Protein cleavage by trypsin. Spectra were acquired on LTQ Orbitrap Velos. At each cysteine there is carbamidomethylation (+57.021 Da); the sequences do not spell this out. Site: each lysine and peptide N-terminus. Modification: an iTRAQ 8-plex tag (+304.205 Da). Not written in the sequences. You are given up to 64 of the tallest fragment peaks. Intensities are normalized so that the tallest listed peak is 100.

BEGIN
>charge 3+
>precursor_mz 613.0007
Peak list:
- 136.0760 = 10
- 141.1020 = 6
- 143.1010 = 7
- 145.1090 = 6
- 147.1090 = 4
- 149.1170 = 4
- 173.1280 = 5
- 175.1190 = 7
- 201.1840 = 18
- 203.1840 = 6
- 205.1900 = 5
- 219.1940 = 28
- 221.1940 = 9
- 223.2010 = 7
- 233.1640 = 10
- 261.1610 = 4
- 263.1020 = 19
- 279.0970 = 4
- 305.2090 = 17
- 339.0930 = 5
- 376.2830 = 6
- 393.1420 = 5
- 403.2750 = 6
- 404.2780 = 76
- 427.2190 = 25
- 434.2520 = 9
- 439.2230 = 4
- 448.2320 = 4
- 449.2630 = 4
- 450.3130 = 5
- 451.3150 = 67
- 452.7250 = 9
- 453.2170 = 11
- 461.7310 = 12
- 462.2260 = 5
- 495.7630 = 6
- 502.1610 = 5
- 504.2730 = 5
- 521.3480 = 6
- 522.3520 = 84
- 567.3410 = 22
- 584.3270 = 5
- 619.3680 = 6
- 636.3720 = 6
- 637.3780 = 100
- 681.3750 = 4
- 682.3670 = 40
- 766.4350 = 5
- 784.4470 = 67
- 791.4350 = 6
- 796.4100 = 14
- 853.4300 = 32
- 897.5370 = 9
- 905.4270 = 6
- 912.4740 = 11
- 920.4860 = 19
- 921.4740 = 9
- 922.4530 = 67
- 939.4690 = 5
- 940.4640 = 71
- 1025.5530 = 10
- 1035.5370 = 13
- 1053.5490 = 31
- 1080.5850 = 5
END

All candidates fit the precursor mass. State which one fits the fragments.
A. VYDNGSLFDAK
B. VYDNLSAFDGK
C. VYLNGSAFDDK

Candidate A: VYDNGSLFDAK. Matched b and y ions by option: 12 for A, 5 for B and 4 for C.

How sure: 99%
Labelled peaks: 136.0760 [Imm-Y], 263.1020 [internal FD], 279.0970 [internal YD], 305.2090 [whole tag], 376.2830 [a1], 404.2780 [b1], 451.3150 [y1], 522.3520 [y2], 567.3410 [b2], 619.3680 [y3-H2O], 637.3780 [y3], 682.3670 [b3], 766.4350 [y4-H2O], 784.4470 [y4], 796.4100 [b4], 853.4300 [b5], 897.5370 [y5], 922.4530 [b6-H2O], 940.4640 [b6], 1025.5530 [a7], 1035.5370 [b7-H2O], 1053.5490 [b7]